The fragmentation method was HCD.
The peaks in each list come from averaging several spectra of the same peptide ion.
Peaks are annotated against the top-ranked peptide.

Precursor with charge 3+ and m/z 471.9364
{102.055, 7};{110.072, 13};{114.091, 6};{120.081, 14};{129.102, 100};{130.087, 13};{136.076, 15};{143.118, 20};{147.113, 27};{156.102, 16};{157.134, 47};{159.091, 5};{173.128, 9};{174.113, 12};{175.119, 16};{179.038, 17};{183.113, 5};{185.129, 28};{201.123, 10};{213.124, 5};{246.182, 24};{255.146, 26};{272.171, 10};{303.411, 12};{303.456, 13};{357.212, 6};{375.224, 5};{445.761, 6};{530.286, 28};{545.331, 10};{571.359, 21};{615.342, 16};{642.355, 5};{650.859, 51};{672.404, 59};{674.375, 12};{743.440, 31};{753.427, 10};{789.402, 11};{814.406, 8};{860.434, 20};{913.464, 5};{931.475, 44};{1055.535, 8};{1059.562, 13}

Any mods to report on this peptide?
Nope.

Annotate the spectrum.
147.11 is y1; 246.18 is y2; 375.22 is y3; 545.33 is y5; 674.38 is y6; 789.40 is y7; 860.43 is y8; 931.48 is y9; 1059.56 is y10; 530.29 is y10 2+; 615.34 is y12 2+; 650.86 is y13 2+; 185.13 is b2; 129.10 is y1-H2O; 130.09 is y1-NH3; 357.21 is y3-H2O; 913.46 is y9-H2O; 642.36 is y13-NH3 2+; 157.13 is a2; 102.06 is imm E

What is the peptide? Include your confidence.
IAGIKAADEGLEVK, 99%